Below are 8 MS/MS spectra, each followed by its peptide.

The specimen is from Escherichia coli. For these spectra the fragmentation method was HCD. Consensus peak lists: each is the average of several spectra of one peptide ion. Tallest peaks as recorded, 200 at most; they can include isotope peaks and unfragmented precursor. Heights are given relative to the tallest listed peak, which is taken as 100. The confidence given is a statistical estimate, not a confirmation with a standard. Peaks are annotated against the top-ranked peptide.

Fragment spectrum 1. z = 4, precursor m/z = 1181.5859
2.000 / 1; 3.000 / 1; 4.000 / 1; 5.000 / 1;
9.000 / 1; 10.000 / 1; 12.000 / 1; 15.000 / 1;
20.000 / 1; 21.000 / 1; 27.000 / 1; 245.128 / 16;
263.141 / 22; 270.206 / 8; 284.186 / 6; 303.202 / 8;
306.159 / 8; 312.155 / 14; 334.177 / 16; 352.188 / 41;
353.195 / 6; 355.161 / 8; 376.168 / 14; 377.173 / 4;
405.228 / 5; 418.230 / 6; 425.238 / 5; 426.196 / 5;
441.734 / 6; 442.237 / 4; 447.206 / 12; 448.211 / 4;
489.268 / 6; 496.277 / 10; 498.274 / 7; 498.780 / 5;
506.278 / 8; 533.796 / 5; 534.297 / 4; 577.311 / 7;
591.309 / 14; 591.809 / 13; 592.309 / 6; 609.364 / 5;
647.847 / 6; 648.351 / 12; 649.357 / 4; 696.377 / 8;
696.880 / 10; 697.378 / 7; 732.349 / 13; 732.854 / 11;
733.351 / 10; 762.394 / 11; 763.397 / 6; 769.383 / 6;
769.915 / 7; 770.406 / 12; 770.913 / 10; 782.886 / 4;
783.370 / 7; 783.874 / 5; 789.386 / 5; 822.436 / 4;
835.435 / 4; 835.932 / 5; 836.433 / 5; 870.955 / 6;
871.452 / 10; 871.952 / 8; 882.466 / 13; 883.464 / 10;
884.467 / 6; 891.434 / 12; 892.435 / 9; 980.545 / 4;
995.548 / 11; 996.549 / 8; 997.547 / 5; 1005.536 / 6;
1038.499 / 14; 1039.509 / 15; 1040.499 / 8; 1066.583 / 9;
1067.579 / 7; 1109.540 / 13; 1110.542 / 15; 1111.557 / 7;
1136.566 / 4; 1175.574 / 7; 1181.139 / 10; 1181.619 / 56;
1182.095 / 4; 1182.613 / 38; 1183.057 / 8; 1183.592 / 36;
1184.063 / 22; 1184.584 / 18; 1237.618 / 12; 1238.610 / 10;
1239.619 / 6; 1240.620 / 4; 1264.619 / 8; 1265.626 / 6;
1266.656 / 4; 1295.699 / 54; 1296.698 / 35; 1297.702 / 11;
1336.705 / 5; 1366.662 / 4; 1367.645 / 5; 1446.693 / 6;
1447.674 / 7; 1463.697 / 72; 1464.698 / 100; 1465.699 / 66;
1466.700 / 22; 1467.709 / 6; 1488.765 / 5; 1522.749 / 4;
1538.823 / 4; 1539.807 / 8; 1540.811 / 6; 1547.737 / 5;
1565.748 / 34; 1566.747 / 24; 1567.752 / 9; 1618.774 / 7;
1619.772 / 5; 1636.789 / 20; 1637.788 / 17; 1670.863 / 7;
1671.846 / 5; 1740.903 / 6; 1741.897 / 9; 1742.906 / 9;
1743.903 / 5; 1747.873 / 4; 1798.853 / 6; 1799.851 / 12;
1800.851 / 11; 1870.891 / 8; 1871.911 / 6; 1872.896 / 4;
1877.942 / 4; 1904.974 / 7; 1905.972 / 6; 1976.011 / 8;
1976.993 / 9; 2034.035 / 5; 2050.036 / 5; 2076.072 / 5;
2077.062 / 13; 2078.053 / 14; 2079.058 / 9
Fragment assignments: 306.159 (y2); 405.228 (y3); 506.278 (y4); 577.311 (y5); 648.351 (y6); 762.394 (y7); 891.434 (y8); 1038.499 (y9); 1109.540 (y10); 1237.618 (y11); 1366.662 (y12); 1463.697 (y13); 732.349 (y13++); 782.886 (y14++); 1798.853 (y16); 245.128 (y4-NH3++); 1446.693 (y13-NH3); 1547.737 (y14-NH3); 1618.774 (y15-NH3); 2034.035 (b19-NH3); 1670.863 (b31-NH3++); 355.161 (internal-PEQ); 426.196 (internal-PEQA); 649.357 (y6 13C); 732.854 (y13++ 13C); 733.351 (y13++ 13C2); 763.397 (y7 13C); 892.435 (y8 13C); 1039.509 (y9 13C); 1040.499 (y9 13C2); 1110.542 (y10 13C); 1111.557 (y10 13C2); 1238.610 (y11 13C); 1239.619 (y11 13C2); 1240.620 (y11 13C3); 1367.645 (y12 13C); 1447.674 (y13-NH3 13C); 1464.698 (y13 13C); 1465.699 (y13 13C2); 1466.700 (y13 13C3); 1619.772 (y15-NH3 13C); 1799.851 (y16 13C); 1800.851 (y16 13C2)
Peptide: ADIAYHTAAVRRGAPNC[Carbamidomethyl]LLLADLPFM[Oxidation]AYATPEQAFENAATVMR (very likely)
Matched intensity: 36% | Protein's organism: Escherichia coli

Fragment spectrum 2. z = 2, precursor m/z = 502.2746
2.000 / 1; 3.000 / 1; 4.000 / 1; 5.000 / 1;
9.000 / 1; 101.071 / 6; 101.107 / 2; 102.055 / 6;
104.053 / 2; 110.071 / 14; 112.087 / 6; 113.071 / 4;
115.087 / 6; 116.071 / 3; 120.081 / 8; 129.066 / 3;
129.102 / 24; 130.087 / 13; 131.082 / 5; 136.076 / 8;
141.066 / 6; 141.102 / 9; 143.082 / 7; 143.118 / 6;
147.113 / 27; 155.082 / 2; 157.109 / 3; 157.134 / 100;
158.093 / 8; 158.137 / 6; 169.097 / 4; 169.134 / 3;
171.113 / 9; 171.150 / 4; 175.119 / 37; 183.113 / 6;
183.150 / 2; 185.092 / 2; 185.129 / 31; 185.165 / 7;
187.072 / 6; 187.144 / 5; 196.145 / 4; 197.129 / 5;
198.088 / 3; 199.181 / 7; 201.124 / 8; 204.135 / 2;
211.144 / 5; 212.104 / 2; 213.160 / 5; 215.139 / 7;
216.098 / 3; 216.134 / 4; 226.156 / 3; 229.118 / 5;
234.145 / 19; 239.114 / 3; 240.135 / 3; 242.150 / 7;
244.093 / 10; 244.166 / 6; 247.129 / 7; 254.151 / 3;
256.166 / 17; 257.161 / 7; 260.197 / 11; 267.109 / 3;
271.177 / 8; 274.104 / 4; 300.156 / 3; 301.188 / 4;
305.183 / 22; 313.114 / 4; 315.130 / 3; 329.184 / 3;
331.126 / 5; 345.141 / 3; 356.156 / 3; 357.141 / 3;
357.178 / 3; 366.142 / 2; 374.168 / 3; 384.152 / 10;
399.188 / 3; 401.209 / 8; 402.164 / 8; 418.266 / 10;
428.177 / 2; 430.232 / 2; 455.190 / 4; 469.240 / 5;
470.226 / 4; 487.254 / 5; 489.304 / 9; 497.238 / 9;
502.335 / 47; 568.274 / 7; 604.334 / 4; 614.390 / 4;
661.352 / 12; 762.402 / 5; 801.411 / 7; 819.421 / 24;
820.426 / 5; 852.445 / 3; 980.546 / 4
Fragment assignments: 147.113 (y1); 234.145 (y2); 305.183 (y3); 418.266 (y4); 489.304 (y5); 604.334 (y6); 661.352 (y7); 762.402 (y8); 819.421 (y9); 185.129 (b2); 242.150 (b3); 129.102 (y1-H2O); 130.087 (y1-NH3); 216.134 (y2-H2O); 801.411 (y9-H2O); 401.209 (y9-H2O++); 497.238 (b6-H2O); 568.274 (b7-H2O); 157.134 (a2); 143.118 (internal-LG-CO); 171.113 (internal-LG); 187.072 (internal-DA); 198.088 (internal-GTG-H2O); 216.098 (internal-GTG); 244.093 (internal-GDA); 256.166 (internal-ALA); 274.104 (internal-TGD); 300.156 (internal-DAL); 329.184 (internal-LGTG); 331.126 (internal-GTGD); 345.141 (internal-TGDA); 357.178 (internal-GDAL); 101.107 (imm(K)); 158.137 (a2 13C); 820.426 (y9 13C)
Peptide: ALGTGDALASK (near certain)
Matched intensity: 51% | Protein's organism: Escherichia coli

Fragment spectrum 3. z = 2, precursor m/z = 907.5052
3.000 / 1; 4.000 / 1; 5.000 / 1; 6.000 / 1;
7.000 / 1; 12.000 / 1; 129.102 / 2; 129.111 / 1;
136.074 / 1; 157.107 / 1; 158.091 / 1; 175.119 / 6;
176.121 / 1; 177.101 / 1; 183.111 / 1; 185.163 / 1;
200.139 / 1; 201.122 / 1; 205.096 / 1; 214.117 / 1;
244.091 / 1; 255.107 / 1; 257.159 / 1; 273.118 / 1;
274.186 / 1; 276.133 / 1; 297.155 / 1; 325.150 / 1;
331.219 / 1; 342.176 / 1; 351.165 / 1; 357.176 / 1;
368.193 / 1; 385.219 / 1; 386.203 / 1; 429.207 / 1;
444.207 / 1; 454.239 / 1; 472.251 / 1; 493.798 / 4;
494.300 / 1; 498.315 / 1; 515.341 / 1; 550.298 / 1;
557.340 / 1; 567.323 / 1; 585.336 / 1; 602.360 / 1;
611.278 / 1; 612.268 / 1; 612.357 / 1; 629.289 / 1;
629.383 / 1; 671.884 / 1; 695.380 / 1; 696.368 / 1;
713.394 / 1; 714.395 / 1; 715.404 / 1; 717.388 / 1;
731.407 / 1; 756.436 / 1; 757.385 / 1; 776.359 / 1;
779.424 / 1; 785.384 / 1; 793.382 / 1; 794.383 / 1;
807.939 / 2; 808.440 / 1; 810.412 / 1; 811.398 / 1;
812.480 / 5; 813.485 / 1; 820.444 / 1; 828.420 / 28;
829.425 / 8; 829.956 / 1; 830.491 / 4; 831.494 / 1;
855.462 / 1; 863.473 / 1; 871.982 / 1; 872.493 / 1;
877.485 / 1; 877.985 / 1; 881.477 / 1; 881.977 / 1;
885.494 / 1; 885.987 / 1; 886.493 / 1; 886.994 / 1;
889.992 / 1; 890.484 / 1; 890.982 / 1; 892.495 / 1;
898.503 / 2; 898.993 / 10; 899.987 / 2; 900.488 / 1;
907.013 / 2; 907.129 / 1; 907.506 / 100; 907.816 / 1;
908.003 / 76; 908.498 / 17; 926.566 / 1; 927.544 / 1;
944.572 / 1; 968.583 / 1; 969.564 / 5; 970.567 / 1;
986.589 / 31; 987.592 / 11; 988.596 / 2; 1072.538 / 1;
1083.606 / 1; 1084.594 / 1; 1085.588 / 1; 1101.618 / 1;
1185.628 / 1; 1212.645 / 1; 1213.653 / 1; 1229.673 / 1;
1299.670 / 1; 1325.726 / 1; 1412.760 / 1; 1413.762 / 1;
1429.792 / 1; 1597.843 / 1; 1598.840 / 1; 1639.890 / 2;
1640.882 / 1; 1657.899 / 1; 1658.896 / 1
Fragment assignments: 175.119 (y1); 331.219 (y2); 515.341 (y4); 629.383 (y5); 986.589 (y8); 493.798 (y8++); 1101.618 (y9); 1229.673 (y10); 671.884 (y11++); 1429.792 (y12); 715.404 (y12++); 779.424 (y13++); 807.939 (y14++); 871.982 (y15++); 200.139 (b2); 257.159 (b3); 385.219 (b4); 472.251 (b5); 585.336 (b6); 713.394 (b7); 828.420 (b8); 1072.538 (b10); 1185.628 (b11); 1299.670 (b12); 1639.890 (b15); 820.444 (b15++); 157.107 (y1-H2O); 158.091 (y1-NH3); 498.315 (y4-NH3); 612.357 (y5-NH3); 969.564 (y8-NH3); 1083.606 (y9-H2O); 1084.594 (y9-NH3); 1212.645 (y10-NH3); 1325.726 (y11-NH3); 1412.760 (y12-NH3); 1597.843 (y14-NH3); 863.473 (y15-NH3++); 183.111 (b2-NH3); 368.193 (b4-NH3); 454.239 (b5-H2O); 567.323 (b6-H2O); 695.380 (b7-H2O); 696.368 (b7-NH3); 810.412 (b8-H2O); 811.398 (b8-NH3); 557.340 (a6); 898.503 (precursor-H2O++); 898.993 (precursor-NH3++); 907.506 (precursor++); 201.122 (internal-SL); 244.091 (internal-QD); 255.107 (internal-GQS-H2O); 273.118 (internal-GQS); 357.176 (internal-LQD); 386.203 (internal-GQSL); 444.207 (internal-SLQD); 129.111 (imm(R)); 176.121 (y1 13C); 494.300 (y8++ 13C); 714.395 (b7 13C); 808.440 (y14++ 13C); 829.425 (b8 13C); 872.493 (y15++ 13C); 908.003 (precursor++ 13C); 908.498 (precursor++ 13C2); 970.567 (y8-NH3 13C); 987.592 (y8 13C); 988.596 (y8 13C2); 1085.588 (y9-NH3 13C); 1213.653 (y10-NH3 13C); 1413.762 (y12-NH3 13C); 1598.840 (y14-NH3 13C); 1640.882 (b15 13C)
Peptide: AKGQSLQDPFLNALRR (near certain)
Matched intensity: 89% | Protein's organism: Escherichia coli

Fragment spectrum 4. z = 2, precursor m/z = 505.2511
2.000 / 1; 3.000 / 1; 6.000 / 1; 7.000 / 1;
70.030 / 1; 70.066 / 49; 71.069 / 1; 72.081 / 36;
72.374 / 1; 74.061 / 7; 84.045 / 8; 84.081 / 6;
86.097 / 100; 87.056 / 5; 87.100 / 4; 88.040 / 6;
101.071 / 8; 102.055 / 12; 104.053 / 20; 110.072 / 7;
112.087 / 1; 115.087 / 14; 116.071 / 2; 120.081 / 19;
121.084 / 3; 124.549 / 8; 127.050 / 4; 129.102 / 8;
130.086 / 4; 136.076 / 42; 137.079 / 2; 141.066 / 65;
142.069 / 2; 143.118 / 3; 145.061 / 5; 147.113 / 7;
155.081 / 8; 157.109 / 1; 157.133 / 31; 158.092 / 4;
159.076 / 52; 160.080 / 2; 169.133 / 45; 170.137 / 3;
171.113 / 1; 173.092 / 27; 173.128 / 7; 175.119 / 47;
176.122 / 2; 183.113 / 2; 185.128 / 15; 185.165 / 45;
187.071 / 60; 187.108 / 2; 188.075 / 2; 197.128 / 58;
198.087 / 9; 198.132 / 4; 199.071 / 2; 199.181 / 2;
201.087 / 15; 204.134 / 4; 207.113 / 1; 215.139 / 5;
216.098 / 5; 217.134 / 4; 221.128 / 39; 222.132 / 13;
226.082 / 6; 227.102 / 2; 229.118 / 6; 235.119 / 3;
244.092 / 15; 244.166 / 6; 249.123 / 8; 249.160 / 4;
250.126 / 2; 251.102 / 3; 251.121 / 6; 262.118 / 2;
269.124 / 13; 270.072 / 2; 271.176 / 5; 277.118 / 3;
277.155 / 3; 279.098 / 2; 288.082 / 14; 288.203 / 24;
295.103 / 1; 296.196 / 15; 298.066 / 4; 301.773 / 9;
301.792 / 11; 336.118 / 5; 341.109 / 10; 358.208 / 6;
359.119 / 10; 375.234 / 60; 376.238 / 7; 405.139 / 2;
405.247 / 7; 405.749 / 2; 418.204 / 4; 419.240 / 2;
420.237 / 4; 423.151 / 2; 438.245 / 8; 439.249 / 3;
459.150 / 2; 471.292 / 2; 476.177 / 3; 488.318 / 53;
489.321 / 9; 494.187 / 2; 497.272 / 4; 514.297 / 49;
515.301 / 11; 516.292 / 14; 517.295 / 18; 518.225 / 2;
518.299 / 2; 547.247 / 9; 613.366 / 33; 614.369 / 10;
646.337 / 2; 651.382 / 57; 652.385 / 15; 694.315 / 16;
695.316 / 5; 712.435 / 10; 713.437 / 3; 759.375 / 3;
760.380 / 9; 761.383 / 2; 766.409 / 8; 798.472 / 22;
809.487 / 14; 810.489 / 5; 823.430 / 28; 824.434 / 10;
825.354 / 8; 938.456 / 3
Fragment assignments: 175.119 (y1); 288.203 (y2); 375.234 (y3); 488.318 (y4); 651.382 (y5); 766.409 (y6); 823.430 (y7); 938.456 (y8); 187.071 (b2); 244.092 (b3); 359.119 (b4); 157.109 (y1-H2O); 158.092 (y1-NH3); 271.176 (y2-NH3); 358.208 (y3-NH3); 471.292 (y4-NH3); 226.082 (b3-H2O); 341.109 (b4-H2O); 159.076 (a2); 216.098 (a3); 288.082 (internal-DGD); 336.118 (internal-GDY); 86.097 (imm(L/I)); 88.040 (imm(D)); 112.087 (imm(R-NH3)); 136.076 (imm(Y)); 87.100 (imm(L/I) 13C); 137.079 (imm(Y) 13C); 160.080 (a2 13C); 176.122 (y1 13C); 188.075 (b2 13C); 376.238 (y3 13C); 489.321 (y4 13C); 652.385 (y5 13C); 824.434 (y7 13C)
Peptide: ADGDYLSIR (near certain)
Matched intensity: 39% | Protein's organism: Escherichia coli

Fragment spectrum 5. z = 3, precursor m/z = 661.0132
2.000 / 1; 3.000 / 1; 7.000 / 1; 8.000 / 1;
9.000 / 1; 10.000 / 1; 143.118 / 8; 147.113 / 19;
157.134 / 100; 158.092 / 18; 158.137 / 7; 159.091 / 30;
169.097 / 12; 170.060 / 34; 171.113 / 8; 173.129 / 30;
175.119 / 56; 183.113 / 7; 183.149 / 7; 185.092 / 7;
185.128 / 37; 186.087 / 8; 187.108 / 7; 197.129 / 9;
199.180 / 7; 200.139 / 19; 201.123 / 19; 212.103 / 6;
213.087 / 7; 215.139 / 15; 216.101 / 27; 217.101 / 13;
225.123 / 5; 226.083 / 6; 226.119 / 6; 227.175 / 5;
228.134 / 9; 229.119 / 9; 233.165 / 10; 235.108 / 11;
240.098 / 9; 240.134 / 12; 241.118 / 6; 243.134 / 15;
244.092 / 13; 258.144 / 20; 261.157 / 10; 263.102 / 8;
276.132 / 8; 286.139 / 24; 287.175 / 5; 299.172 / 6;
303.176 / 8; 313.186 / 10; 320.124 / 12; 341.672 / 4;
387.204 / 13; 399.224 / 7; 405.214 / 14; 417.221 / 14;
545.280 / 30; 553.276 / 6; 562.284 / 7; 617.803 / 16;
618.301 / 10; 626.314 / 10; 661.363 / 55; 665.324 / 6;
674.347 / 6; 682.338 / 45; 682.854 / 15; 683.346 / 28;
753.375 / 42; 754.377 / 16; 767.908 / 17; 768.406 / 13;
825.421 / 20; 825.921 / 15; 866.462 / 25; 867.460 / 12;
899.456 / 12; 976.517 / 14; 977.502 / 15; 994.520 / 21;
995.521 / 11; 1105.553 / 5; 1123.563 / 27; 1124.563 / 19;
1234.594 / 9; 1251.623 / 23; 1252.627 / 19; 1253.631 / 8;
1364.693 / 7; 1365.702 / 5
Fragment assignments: 175.119 (y1); 303.176 (y2); 417.221 (y3); 545.280 (y4); 682.338 (y5); 341.672 (y5++); 753.375 (y6); 866.462 (y7); 994.520 (y8); 1123.563 (y9); 562.284 (y9++); 1251.623 (y10); 626.314 (y10++); 1364.693 (y11); 682.854 (y11++); 767.908 (y13++); 825.421 (y14++); 185.128 (b2); 158.092 (y1-NH3); 1105.553 (y9-H2O); 553.276 (y9-H2O++); 1234.594 (y10-NH3); 617.803 (y10-NH3++); 674.347 (y11-NH3++); 157.134 (a2); 143.118 (internal-GL-CO); 171.113 (internal-GL); 199.180 (internal-LL-CO); 227.175 (internal-LL); 233.165 (internal-LF-CO); 235.108 (internal-FN[Deamidated]-CO); 261.157 (internal-LF); 263.102 (internal-FN[Deamidated]); 286.139 (internal-N[Deamidated]GL); 313.186 (internal-QLA); 320.124 (internal-FN[Deamidated]G); 399.224 (internal-N[Deamidated]GLL); 158.137 (a2 13C); 618.301 (y10-NH3++ 13C); 683.346 (y5 13C); 754.377 (y6 13C); 768.406 (y13++ 13C); 825.921 (y14++ 13C); 867.460 (y7 13C); 995.521 (y8 13C); 1124.563 (y9 13C); 1252.627 (y10 13C); 1253.631 (y10 13C2); 1365.702 (y11 13C)
Peptide: ALFN[Deamidated]GLLQEQLAHQNQR (near certain)
Matched intensity: 61% | Protein's organism: Escherichia coli

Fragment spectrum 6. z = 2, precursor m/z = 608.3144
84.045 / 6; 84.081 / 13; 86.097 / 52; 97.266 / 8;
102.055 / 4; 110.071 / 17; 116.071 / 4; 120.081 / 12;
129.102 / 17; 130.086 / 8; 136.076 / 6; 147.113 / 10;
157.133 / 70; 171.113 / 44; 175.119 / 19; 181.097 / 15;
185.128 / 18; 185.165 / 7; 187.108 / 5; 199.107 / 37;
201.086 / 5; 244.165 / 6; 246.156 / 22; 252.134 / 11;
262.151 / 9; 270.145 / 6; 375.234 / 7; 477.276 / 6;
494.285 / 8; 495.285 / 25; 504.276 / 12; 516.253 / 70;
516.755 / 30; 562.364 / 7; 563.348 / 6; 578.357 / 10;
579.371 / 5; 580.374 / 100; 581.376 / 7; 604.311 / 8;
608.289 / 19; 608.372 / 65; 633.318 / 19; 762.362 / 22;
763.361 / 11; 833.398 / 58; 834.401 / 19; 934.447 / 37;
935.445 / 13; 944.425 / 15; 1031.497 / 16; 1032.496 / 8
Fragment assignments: 175.119 (y1); 262.151 (y2); 375.234 (y3); 504.276 (y4); 633.318 (y5); 762.362 (y6); 833.398 (y7); 934.447 (y8); 1031.497 (y9); 516.253 (y9++); 185.128 (b2); 157.133 (a2); 171.113 (internal-PT-CO); 181.097 (internal-PT-H2O); 199.107 (internal-PT); 201.086 (internal-AE); 252.134 (internal-PTA-H2O); 270.145 (internal-PTA); 84.045 (imm(E-H2O)); 86.097 (imm(L/I)); 102.055 (imm(E)); 516.755 (y9++ 13C); 763.361 (y6 13C); 834.401 (y7 13C); 935.445 (y8 13C); 1032.496 (y9 13C)
Peptide: ALPTAEEEISR (near certain)
Matched intensity: 60% | Protein's organism: Escherichia coli

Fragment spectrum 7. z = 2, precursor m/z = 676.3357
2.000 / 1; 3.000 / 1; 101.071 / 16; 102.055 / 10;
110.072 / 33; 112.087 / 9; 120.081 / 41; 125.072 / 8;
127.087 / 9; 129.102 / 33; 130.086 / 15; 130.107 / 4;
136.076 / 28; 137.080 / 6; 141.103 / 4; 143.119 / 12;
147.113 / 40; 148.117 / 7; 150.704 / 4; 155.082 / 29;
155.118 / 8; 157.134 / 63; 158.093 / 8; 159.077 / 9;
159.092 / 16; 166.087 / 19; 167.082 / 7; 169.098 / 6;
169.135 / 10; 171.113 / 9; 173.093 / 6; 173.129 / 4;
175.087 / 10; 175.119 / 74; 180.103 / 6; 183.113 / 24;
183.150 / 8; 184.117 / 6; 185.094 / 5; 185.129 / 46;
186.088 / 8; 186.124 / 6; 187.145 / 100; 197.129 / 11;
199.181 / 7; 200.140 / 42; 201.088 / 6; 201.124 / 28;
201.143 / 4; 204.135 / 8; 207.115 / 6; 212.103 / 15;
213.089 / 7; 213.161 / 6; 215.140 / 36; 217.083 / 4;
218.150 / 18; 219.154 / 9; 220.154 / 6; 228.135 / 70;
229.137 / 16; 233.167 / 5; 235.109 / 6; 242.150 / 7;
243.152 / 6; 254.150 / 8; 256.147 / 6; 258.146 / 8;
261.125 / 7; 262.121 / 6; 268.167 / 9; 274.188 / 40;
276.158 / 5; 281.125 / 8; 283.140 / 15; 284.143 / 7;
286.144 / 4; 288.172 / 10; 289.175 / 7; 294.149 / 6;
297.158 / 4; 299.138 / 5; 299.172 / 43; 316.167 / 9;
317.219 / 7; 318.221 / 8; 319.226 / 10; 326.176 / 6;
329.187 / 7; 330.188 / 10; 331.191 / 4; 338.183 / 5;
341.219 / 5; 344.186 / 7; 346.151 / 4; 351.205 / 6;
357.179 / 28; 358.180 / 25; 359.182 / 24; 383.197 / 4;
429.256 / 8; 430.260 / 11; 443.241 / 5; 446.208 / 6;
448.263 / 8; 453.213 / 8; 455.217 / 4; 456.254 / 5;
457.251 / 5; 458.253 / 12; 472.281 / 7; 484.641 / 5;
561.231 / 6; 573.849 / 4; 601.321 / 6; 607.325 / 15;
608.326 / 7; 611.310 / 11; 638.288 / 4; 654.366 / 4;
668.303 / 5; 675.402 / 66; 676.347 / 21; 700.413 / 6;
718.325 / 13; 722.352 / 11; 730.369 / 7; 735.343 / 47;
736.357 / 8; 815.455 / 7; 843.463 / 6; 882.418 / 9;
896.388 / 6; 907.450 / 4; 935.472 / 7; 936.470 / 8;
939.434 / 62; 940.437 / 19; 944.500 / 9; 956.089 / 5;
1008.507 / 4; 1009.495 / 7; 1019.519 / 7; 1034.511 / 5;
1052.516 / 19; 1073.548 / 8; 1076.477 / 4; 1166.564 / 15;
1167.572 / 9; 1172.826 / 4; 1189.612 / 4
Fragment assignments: 175.119 (y1); 453.213 (y3); 638.288 (y5); 735.343 (y6); 882.418 (y7); 939.434 (y8); 1052.516 (y9); 185.129 (b2); 158.093 (y1-NH3); 1034.511 (y9-H2O); 157.134 (a2); 676.347 (precursor++); 283.140 (internal-PNA); 286.144 (internal-N[Deamidated]IG); 446.208 (internal-PNAY); 561.231 (internal-PNAYD); 112.087 (imm(R-NH3)); 120.081 (imm(F)); 136.076 (imm(Y)); 137.080 (imm(Y) 13C); 736.357 (y6 13C); 940.437 (y8 13C)
Peptide: AIN[Deamidated]IGFPNAYDR (near certain)
Matched intensity: 25% | Protein's organism: Escherichia coli

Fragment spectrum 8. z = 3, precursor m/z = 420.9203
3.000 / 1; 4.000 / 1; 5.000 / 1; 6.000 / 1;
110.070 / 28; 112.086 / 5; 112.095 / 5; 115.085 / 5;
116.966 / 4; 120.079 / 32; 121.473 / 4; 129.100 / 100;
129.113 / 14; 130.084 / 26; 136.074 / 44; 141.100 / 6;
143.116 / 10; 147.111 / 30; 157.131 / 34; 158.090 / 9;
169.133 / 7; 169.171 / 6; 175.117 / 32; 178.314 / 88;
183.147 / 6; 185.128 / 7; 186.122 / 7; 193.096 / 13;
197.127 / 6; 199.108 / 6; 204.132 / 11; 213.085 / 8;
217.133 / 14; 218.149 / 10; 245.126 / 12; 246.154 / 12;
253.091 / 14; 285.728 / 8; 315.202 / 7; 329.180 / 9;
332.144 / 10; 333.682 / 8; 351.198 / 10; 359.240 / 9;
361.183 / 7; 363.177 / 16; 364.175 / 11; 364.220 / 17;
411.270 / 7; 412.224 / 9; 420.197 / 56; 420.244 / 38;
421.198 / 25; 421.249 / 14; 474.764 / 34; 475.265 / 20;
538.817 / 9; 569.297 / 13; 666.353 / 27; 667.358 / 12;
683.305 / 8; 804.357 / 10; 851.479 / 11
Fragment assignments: 147.111 (y1); 204.132 (y2); 351.198 (y3); 569.297 (y5); 666.353 (y6); 333.682 (y6++); 851.479 (y8); 474.764 (y9++); 538.817 (y10++); 185.128 (b2); 129.100 (y1-H2O); 130.084 (y1-NH3); 186.122 (y2-H2O); 197.127 (b4-NH3++); 157.131 (a2); 411.270 (internal-KPGK); 120.079 (imm(F)); 475.265 (y9++ 13C); 667.358 (y6 13C)
Peptide: AIKPGKPFAFGK (near certain)
Matched intensity: 39% | Protein's organism: Escherichia coli